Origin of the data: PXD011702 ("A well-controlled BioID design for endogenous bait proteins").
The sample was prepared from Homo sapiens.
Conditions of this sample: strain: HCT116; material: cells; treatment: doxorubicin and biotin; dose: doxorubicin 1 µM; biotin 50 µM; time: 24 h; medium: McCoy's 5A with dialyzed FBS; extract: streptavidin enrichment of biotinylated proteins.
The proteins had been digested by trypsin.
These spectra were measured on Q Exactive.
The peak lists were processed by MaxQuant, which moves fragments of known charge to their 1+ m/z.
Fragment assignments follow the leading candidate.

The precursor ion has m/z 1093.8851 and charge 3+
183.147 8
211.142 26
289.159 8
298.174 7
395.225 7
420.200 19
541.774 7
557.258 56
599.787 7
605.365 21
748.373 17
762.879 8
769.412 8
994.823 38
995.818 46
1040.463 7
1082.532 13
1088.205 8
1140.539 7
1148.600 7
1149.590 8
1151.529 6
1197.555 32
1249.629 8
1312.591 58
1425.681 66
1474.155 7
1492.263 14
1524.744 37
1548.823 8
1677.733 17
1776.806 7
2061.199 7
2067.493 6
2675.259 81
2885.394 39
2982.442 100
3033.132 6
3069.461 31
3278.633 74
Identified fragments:
mz,ion
289.16,y2 +NR
420.20,y3 +M
557.26,y4 +H
769.41,y6 +LV
1082.53,y9 +QGQ
541.77,y9++
1197.56,y10 +D
1312.59,y11 +D
1425.68,y12 +L
1524.74,y13 +V
762.88,y13++
2675.26,y23
2885.39,y25 +PL
2982.44,y26 +P
994.82,y26+++
3069.46,y27 +S
211.14,b2 +LP
298.17,b3 +S
395.23,b4 +P
605.37,b6 +PL
1148.60,b11
1249.63,b12 +T
183.15,a2
1088.21,prec-NH3+++
Sequence: LPSPPLPSDMLTYTELVLDDQGQLVHMNR
Match confidence: 0.99
Not ruled out: -
PTMs: none; Theoretical neutral mass: 3278.6315 Da; Intensity explained: 74%; Backbone bonds with an ion: 15 of 28; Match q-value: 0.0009; Protein match: Acetyl-CoA carboxylase 1 (ACACA, Q13085); Neutral mass: 3278.633 Da; Peptide ends: one end was not made by the enzyme; Residues the ladder does not order: L1-P2, P5-L6, P7-L11, Y13-L16, Q21-Q23, L24-V25, N28-R29